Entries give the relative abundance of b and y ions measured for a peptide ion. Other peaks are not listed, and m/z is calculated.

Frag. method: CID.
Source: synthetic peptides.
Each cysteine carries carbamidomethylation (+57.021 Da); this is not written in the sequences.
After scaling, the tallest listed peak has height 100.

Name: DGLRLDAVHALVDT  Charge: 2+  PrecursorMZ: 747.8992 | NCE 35
447.245: 2.0 [y4]
489.262: 22.0 [b9^2]
518.282: 2.0 [y5]
524.780: 47.0 [b10^2]
527.282: 1.0 [y10^2]
555.325: 2.0 [b5]
581.322: 66.0 [b11^2]
605.333: 2.0 [y11^2]
630.857: 81.0 [b12^2]
655.341: 9.0 [y6]
661.875: 2.0 [y12^2]
670.352: 10.0 [b6]
688.370: 100.0 [b13^2]
690.386: 23.0 [y13^2]
825.446: 3.0 [y8]
840.457: 17.0 [b8]
977.516: 12.0 [b9]
1048.553: 8.0 [b10]
1161.637: 3.0 [b11]

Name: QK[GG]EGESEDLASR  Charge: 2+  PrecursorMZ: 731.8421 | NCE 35
262.151: 27.0 [y2]
333.188: 51.0 [y3]
371.204: 9.0 [b2]
446.272: 62.0 [y4]
453.712: 1.0 [y8^2]
482.223: 3.0 [y9^2]
500.246: 16.0 [b3]
546.744: 1.0 [y10^2]
557.268: 4.0 [b4]
561.299: 41.0 [y5]
565.752: 1.0 [b9^2]
601.270: 1.0 [b10^2]
667.813: 15.0 [y11^2]
686.310: 14.0 [b5]
690.342: 24.0 [y6]
777.374: 100.0 [y7]
902.385: 2.0 [b7]
906.416: 13.0 [y8]
963.438: 78.0 [y9]
1017.412: 7.0 [b8]
1092.480: 79.0 [y10]
1130.496: 7.0 [b9]
1201.533: 8.0 [b10]
1288.565: 2.0 [b11]

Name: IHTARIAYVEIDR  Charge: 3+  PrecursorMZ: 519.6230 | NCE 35
175.119: 9.0 [y1]
251.150: 14.0 [b2]
290.146: 12.0 [y2]
352.198: 2.0 [b3]
382.232: 5.0 [b7^2]
397.706: 2.0 [y6^2]
403.230: 6.0 [y3]
433.224: 12.0 [y7^2]
463.764: 6.0 [b8^2]
513.298: 45.0 [b9^2]
532.273: 5.0 [y4]
577.819: 4.0 [b10^2]
579.336: 1.0 [b5]
603.336: 10.0 [y10^2]
631.341: 3.0 [y5]
653.859: 100.0 [y11^2]
691.875: 2.0 [b12^2]
692.420: 2.0 [b6]
722.389: 4.0 [y12^2]
763.457: 1.0 [b7]
794.404: 4.0 [y6]
865.441: 8.0 [y7]

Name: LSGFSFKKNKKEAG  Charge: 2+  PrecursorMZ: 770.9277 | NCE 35
384.208: 31.6 [b7^2]
404.214: 21.1 [y4]
492.245: 15.8 [b5]
525.309: 5.3 [y9^2]
532.309: 10.5 [y5]
568.825: 15.8 [y10^2]
569.324: 26.3 [b10^2]
633.372: 94.7 [b11^2]
639.314: 10.5 [b6]
642.359: 15.8 [y11^2]
646.352: 15.8 [y6]
670.870: 47.4 [y12^2]
697.893: 79.0 [b12^2]
714.386: 26.3 [y13^2]
733.412: 100.0 [b13^2]
895.504: 21.1 [b8]
902.542: 21.1 [y8]
1009.547: 5.3 [b9]
1049.610: 10.5 [y9]
1136.642: 15.8 [y10]
1137.641: 31.6 [b10]
1265.736: 10.5 [b11]

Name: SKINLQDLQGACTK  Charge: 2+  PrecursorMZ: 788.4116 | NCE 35
329.218: 22.2 [b3]
389.200: 16.7 [y7^2]
400.219: 55.6 [b7^2]
408.191: 33.3 [y3]
443.261: 11.1 [b4]
479.228: 16.7 [y4]
536.250: 83.3 [y5]
549.301: 5.6 [b10^2]
556.345: 27.8 [b5]
567.285: 11.1 [y10^2]
584.820: 5.6 [b11^2]
624.306: 11.1 [y11^2]
664.308: 55.6 [y6]
664.835: 22.2 [b12^2]
684.404: 22.2 [b6]
744.896: 16.7 [y13^2]
777.392: 100.0 [y7]
799.431: 27.8 [b7]
892.419: 77.8 [y8]
912.515: 22.2 [b8]
1020.478: 88.9 [y9]
1040.573: 44.4 [b9]
1097.595: 11.1 [b10]
1133.562: 50.0 [y10]
1168.632: 33.3 [b11]
1247.605: 88.9 [y11]
1328.663: 11.1 [b12]
1360.689: 44.4 [y12]
1429.710: 11.1 [b13]

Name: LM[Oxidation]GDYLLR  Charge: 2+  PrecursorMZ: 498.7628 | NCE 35
175.119: 4.0 [y1]
261.127: 10.0 [b2]
288.203: 7.0 [y2]
318.148: 2.0 [b3]
401.287: 7.0 [y3]
433.175: 7.0 [b4]
442.221: 19.0 [y7^2]
564.350: 11.0 [y4]
596.238: 1.0 [b5]
679.377: 4.0 [y5]
709.323: 2.0 [b6]
736.399: 100.0 [y6]
822.407: 3.0 [b7]
883.434: 8.0 [y7]

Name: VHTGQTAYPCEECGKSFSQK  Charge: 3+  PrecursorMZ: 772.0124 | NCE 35
237.135: 9.0 [b2]
262.135: 1.0 [b5^2]
338.182: 2.0 [b3]
362.203: 1.0 [y3]
471.229: 2.0 [y8^2]
509.272: 1.0 [y4]
523.262: 1.0 [b5]
535.750: 2.0 [y9^2]
596.304: 6.0 [y5]
600.272: 5.0 [y10^2]
624.310: 2.0 [b6]
680.287: 1.0 [y11^2]
687.293: 2.0 [b12^2]
695.347: 3.0 [b7]
724.399: 2.0 [y6]
728.813: 21.0 [y12^2]
781.420: 3.0 [y7]
810.345: 9.0 [y13^2]
845.864: 6.0 [y14^2]
858.410: 7.0 [b8]
859.867: 2.0 [b15^2]
896.387: 10.0 [y15^2]
941.451: 3.0 [y8]
960.417: 3.0 [y16^2]
988.927: 46.0 [y17^2]
1039.451: 100.0 [y18^2]
1070.494: 2.0 [y9]
1084.462: 3.0 [b19^2]
1199.536: 2.0 [y10]
1456.620: 9.0 [y12]

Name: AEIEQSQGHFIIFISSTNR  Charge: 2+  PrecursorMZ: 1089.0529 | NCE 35
390.210: 2.0 [y3]
443.214: 2.0 [b4]
477.242: 8.0 [y4]
564.274: 45.0 [y5]
571.272: 1.0 [b5]
658.304: 2.0 [b6]
667.864: 3.0 [y11^2]
677.358: 28.0 [y6]
696.375: 1.0 [y12^2]
786.363: 3.0 [b7]
803.920: 8.0 [y14^2]
807.420: 5.0 [b14^2]
824.426: 100.0 [y7]
843.384: 3.0 [b8]
850.936: 5.0 [b15^2]
867.950: 12.0 [y15^2]
894.452: 2.0 [b16^2]
932.471: 20.0 [y16^2]
937.510: 67.0 [y8]
944.976: 1.0 [b17^2]
980.443: 35.0 [b9]
989.013: 39.0 [y17^2]
1050.594: 44.0 [y9]
1053.534: 4.0 [y18^2]
1127.512: 35.0 [b10]
1197.663: 54.0 [y10]
1240.596: 48.0 [b11]
1334.722: 28.0 [y11]
1353.680: 61.0 [b12]
1391.743: 54.0 [y12]
1500.748: 24.0 [b13]
1519.802: 19.0 [y13]
1606.834: 22.0 [y14]
1613.832: 36.0 [b14]
1700.864: 4.0 [b15]
1734.892: 4.0 [y15]

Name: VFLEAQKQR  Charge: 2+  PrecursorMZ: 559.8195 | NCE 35
175.119: 5.0 [y1]
247.144: 31.0 [b2]
303.178: 17.0 [y2]
315.688: 6.0 [y5^2]
360.228: 9.0 [b3]
380.209: 9.0 [y6^2]
431.272: 20.0 [y3]
436.751: 100.0 [y7^2]
489.271: 7.0 [b4]
510.285: 47.0 [y8^2]
630.368: 56.0 [y5]
688.366: 7.0 [b6]
759.411: 62.0 [y6]
816.461: 5.0 [b7]
872.495: 61.0 [y7]
944.520: 8.0 [b8]
1019.563: 2.0 [y8]

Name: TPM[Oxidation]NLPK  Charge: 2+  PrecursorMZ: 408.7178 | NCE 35
147.113: 3.0 [y1]
199.108: 7.0 [b2]
244.166: 28.0 [y2]
309.668: 7.0 [y5^2]
346.143: 1.0 [b3]
357.250: 3.0 [y3]
358.194: 100.0 [y6^2]
460.186: 2.0 [b4]
471.293: 7.0 [y4]
573.270: 19.0 [b5]
618.328: 20.0 [y5]
670.323: 3.0 [b6]
715.381: 7.0 [y6]

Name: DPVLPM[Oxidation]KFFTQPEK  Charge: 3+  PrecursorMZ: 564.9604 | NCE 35
213.087: 7.0 [b2]
312.155: 31.0 [b3]
373.208: 8.0 [y3]
375.195: 2.0 [y6^2]
399.215: 2.0 [b7^2]
425.239: 33.0 [b4]
448.729: 2.0 [y7^2]
472.749: 9.0 [b8^2]
501.267: 2.0 [y4]
546.283: 11.0 [b9^2]
586.294: 2.0 [y9^2]
596.807: 2.0 [b10^2]
602.314: 18.0 [y5]
634.821: 100.0 [y10^2]
660.836: 3.0 [b11^2]
691.363: 72.0 [y11^2]
709.363: 3.0 [b12^2]
740.897: 47.0 [y12^2]
749.383: 11.0 [y6]
797.423: 2.0 [b7]
896.451: 3.0 [y7]
944.491: 2.0 [b8]

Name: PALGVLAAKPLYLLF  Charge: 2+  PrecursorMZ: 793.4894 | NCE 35
279.170: 7.0 [y2]
411.266: 3.0 [b9^2]
438.271: 17.0 [b5]
482.797: 2.0 [y8^2]
516.334: 7.0 [b11^2]
551.355: 29.0 [b6]
555.318: 7.0 [y4]
597.866: 14.0 [b12^2]
622.392: 18.0 [b7]
654.408: 64.0 [b13^2]
668.402: 7.0 [y5]
693.429: 48.0 [b8]
710.950: 100.0 [b14^2]
765.455: 17.0 [y6]
821.524: 23.0 [b9]
893.549: 19.0 [y7]
964.587: 14.0 [y8]
1031.661: 11.0 [b11]
1035.624: 14.0 [y9]
1148.708: 4.0 [y10]
1194.724: 12.0 [b12]
1307.809: 24.0 [b13]
1420.893: 2.0 [b14]

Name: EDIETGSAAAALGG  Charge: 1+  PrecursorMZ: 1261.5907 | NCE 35
530.293: 2.0 [y7]
588.251: 1.0 [b5]
674.347: 2.0 [y9]
775.394: 3.0 [y10]
803.342: 4.0 [b8]
874.379: 8.0 [b9]
945.416: 22.0 [b10]
1016.453: 57.0 [b11]
1017.521: 3.0 [y12]
1129.537: 100.0 [b12]
1186.559: 53.0 [b13]